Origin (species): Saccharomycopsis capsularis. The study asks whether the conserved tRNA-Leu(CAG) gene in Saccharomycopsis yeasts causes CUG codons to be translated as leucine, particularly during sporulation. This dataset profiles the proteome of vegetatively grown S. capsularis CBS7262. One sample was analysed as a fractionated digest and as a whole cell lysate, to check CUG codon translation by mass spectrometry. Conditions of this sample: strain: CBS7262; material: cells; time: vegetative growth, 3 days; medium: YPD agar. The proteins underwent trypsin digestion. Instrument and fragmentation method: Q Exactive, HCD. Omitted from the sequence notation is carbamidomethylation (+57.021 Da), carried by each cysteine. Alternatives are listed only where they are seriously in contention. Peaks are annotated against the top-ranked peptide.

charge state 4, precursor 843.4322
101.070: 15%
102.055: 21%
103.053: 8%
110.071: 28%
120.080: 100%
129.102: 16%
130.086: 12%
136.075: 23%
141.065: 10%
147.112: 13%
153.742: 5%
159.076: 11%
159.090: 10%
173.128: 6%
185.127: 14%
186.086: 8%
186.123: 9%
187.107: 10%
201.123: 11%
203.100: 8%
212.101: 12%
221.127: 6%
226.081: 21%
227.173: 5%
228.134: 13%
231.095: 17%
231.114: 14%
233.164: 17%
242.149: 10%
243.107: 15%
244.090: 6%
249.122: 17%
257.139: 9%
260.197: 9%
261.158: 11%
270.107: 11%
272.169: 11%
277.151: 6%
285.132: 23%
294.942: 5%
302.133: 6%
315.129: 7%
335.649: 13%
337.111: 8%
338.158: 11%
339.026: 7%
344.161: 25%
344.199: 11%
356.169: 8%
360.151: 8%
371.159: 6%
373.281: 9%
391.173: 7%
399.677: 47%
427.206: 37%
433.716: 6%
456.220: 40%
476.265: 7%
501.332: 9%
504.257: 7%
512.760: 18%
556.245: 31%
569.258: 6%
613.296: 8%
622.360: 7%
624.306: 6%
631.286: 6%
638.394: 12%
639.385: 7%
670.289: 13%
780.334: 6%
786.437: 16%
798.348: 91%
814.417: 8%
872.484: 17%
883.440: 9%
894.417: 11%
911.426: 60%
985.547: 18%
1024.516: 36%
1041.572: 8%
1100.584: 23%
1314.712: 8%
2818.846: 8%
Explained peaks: 101.070 is Q immonium | 102.055 is E immonium | 110.071 is H immonium | 120.080 is F immonium | 129.102 is y1-H2O | 130.086 is y1-NH3 | 141.065 is AS-H2O internal | 147.112 is y1 | 159.076 is AS internal | 173.128 is LS-CO internal | 185.127 is AL internal | 186.086 is NA internal | 201.123 is LS internal | 203.100 is TE-CO internal | 221.127 is FT-CO internal | 226.081 is EN-H2O internal | 227.173 is LL internal | 228.134 is LN internal | 231.095 is TE internal | 233.164 is LF-CO internal | 242.149 is QL internal | 243.107 is NQ internal | 244.090 is EN internal | 249.122 is FT internal | 257.139 is a2 | 260.197 is y2 | 261.158 is LF internal | 285.132 is b2 | 302.133 is TEA internal | 315.129 is AEN internal | 335.649 is b6²⁺ | 338.158 is b3-H2O | 356.169 is b3 | 373.281 is y3 | 399.677 is b7²⁺ | 427.206 is b4 | 456.220 is b8²⁺ | 501.332 is y4 | 512.760 is b9²⁺ | 556.245 is b5 | 638.394 is y5 | 670.289 is b6 | 780.334 is b7-H2O | 798.348 is b7 | 814.417 is y14²⁺ | 872.484 is y7 | 883.440 is a8 | 911.426 is b8 | 1024.516 is b9
Proposed peptides: {"HFAAENQLLFTEASALNAENVDLSFHQLLK": 0.99}
Molecular formula: C152H232N40O47 | Calculated mass: 3369.6994 Da | Error: +0.1 ppm | Explained intensity: 73% | Bond coverage: 15 of 29 | Neutral mass: 3369.700 Da | Residues whose order the peaks leave open: H1-F2, F10-L16, N17-L23, S24-F25